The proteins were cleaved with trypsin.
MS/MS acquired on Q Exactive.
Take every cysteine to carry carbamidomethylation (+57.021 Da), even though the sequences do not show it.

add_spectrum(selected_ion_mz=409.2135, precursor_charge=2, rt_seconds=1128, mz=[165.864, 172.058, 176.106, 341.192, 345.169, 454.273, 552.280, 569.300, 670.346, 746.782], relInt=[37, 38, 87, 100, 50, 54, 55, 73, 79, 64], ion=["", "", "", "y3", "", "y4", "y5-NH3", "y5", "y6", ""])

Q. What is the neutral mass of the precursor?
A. 816.412 Da [(m/z − 1.00728) × 2].

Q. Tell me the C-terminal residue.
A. Lysine, symbol K.

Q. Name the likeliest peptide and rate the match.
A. FTDLHGK (99%)